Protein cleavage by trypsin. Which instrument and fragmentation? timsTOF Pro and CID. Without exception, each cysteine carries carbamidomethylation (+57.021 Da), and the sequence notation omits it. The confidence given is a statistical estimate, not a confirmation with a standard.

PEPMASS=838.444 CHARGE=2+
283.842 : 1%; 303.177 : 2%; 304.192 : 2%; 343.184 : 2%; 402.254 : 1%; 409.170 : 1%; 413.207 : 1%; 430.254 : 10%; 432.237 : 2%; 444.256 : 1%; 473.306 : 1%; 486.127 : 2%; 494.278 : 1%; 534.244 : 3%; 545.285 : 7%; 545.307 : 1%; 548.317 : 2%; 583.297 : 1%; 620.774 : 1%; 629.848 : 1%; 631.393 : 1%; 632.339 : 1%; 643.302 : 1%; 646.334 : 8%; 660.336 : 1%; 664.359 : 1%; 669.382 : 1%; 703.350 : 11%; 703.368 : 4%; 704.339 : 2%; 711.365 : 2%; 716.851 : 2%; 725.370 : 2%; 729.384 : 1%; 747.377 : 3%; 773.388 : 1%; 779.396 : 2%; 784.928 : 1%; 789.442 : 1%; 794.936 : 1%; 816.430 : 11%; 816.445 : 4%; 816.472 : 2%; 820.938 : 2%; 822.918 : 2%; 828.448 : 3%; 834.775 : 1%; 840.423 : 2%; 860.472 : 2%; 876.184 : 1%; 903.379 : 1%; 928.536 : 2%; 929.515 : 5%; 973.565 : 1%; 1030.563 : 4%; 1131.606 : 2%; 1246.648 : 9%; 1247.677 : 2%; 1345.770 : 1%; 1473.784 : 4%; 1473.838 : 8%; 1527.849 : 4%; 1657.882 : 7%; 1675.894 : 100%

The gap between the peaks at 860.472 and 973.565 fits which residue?
The gap is 113.093, which matches leucine or isoleucine (L/I), residue mass 113.084.

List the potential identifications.
AMKVDTTILGLDDQR
ID confidence: 0.99
Close rivals: none close

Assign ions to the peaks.
parent 1675.894 | y6 703.350 | y7 816.430 | b4 430.254 | y11 1246.648 | b6 646.334 | b5 545.285 | y8 929.515 | y13 1473.784 | b10 1030.563 | b7 747.377 | b8 860.472 | y2 303.177 | y10 1131.606 | b12++ 629.848 | b9 973.565 | y12-H2O++ 664.359

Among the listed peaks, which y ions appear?
y2, y6, y7, y8, y10, y11 and y13.

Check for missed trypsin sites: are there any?
1, after K3.